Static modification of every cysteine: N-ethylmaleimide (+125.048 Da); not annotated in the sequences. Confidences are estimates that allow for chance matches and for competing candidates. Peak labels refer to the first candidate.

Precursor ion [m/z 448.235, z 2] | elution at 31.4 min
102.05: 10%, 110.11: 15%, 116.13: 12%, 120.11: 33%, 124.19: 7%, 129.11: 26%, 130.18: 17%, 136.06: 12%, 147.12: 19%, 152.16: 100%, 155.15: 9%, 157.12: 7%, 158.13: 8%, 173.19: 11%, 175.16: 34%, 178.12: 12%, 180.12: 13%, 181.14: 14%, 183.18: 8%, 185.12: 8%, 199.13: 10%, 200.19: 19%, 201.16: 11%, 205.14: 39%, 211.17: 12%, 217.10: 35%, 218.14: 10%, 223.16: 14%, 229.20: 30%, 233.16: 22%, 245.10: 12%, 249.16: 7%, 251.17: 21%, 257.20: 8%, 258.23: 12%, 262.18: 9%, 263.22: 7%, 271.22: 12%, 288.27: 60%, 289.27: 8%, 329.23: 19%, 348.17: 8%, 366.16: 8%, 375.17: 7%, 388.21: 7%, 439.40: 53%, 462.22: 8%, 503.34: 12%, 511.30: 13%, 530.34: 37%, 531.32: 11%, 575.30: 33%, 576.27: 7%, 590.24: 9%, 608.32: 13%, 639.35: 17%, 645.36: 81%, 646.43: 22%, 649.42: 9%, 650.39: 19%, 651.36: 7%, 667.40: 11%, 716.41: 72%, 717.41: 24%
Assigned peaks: [(110.11, "imm. H"), (152.16, "a1"), (157.12, "y1-H2O"), (158.13, "y1-NH3"), (175.16, "y1"), (180.12, "b1"), (223.16, "a2"), (233.16, "b2-H2O"), (251.17, "b2"), (271.22, "y2-NH3"), (288.27, "y2"), (348.17, "b3-H2O"), (366.16, "b3"), (439.40, "parent-H2O^2"), (530.34, "y4"), (531.32, "y4+i"), (590.24, "b5-H2O"), (608.32, "b5"), (645.36, "y5"), (646.43, "y5+i"), (716.41, "y6"), (717.41, "y6+i")]
Matches:
* [+42.0106]-HADLEIR	85%
Modified residues: acetylation on the N-terminus | Chemical formula: C38H62N12O13 | Theoretical neutral mass: 894.4559 Da | Explained intensity: 52% | Backbone bonds with an ion: 5 of 6 | From protein: Major vault protein (MVP, Q14764) | Neutral mass: 894.455 Da

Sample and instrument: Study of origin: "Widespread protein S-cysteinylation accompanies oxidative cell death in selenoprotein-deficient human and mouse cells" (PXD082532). Species in the dataset: Homo sapiens and Mus musculus. Sample conditions: extract: in-gel tryptic digest. Proteins were subjected to digestion with trypsin. Fragmentation: HCD; instrument: Orbitrap Fusion Lumos. Fragment tolerance: 0.5 m/z.